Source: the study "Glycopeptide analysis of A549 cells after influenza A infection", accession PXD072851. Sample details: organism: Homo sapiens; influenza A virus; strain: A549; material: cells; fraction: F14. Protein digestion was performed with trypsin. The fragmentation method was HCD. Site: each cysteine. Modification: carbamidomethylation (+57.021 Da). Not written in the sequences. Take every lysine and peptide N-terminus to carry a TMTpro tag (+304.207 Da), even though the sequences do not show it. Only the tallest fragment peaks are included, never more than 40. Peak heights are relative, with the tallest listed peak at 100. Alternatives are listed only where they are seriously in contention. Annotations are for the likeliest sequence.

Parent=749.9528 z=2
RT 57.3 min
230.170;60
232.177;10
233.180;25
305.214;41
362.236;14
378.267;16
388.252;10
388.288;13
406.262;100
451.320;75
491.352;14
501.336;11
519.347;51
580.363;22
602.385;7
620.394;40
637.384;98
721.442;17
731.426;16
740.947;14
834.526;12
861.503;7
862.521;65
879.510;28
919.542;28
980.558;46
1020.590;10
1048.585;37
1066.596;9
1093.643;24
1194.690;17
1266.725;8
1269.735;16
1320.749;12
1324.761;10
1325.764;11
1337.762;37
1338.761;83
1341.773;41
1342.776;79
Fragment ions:
451.320	y1+ +K
580.363	y2+ +E
637.384	y3+ +G
879.510	y5+ +EL
980.558	y6+ +T
1093.643	y7+ +I
406.262	b1+ +T
519.347	b2+ +I
620.394	b3+ +T
862.521	b5+ +EL
919.542	b6+ +G
1048.585	b7+ +E
861.503	y5-H2O+
501.336	b2-H2O+
602.385	b3-H2O+
731.426	b4-H2O+
378.267	a1+
491.352	a2+
834.526	a5+
1020.590	a7+
740.947	precursor-H2O++
305.214	tag ion
Ranked matches: {"TITELGEK": "99%"}
Elemental formula: C54[13C]14H117N11[15N]4O21
Calculated mass: 1497.8900 Da
Precursor error: +0.7 ppm
Bonds covered: 6 of 7
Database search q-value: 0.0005
Protein match: Dihydrolipoyllysine-residue succinyltransferase component of 2-oxoglutarate dehydrogenase complex, mitochondrial (DLST, P36957)
Taxon: Homo sapiens